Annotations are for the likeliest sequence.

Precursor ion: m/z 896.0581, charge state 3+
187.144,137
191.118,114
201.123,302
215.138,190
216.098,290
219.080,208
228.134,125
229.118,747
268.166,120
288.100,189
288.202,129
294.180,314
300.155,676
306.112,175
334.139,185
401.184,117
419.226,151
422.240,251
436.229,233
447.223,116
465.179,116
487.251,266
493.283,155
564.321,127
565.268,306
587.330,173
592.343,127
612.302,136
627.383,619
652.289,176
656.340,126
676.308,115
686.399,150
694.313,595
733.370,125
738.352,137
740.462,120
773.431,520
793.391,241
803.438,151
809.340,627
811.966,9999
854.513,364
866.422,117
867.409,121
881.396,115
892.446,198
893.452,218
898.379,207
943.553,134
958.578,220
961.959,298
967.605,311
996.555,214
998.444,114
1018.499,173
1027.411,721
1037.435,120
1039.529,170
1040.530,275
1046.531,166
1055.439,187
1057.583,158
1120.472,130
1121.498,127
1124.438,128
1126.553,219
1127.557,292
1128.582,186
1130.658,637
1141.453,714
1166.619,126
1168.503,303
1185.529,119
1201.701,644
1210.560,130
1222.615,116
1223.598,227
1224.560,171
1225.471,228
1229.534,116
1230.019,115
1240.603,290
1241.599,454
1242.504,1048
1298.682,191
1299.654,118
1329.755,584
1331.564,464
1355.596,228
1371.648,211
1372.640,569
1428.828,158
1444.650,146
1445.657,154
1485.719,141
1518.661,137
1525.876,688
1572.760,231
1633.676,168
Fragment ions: y3+ +FNR 436.229 | y4+ +E 565.268 | y5+ +E 694.313 | y6+ +D 809.340 | y8+ +MS 1027.411 | y9+ +N 1141.453 | y10+ +T 1242.504 | y11+ +I 1355.596 | y12+ +Y 1518.661 | y13+ +D 1633.676 | y14++ +K 881.396 | y18++ 1120.472 | y20++ +AF 1229.534 | b2+ +ID 229.118 | b3+ +A 300.155 | b4+ +F 447.223 | b10+ 1168.503 | b11+ +Y 1331.564 | b12+ +I 1444.650 | y5-H2O+ 676.308 | y9-NH3+ 1124.438 | y10-NH3+ 1225.471 | a2+ 201.123 | a4+ 419.226 | internal DAF 334.139 | internal DAFM 465.179 | b12+ isotope 1445.657
Sequences that fit:
1) IDAFMESMKDYITNMSDEEFNR (99%)
Formula: C114H172N28O41S3 | Monoisotopic mass: 2685.1397 Da | Precursor mass error: +4.8 ppm | Share of listed intensity explained: 25% | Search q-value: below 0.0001
Probable co-eluting peptide: GLPPVQAYLNIPEIIR, 2+, precursor 897.02. Ions: b3+ 268.166 | y2+ 288.202 | b6+ 592.343 | y5+ 627.383 | y6+ 740.462 | y7+ 854.513 | y9+ 1130.658 | y10+ 1201.701 | y11+ 1329.755 | y12+ 1428.828 | y13+ 1525.876

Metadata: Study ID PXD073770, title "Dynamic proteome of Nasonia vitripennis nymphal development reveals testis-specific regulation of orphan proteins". Species: Nasonia vitripennis. Digest: trypsin. Data were collected on Q Exactive HF.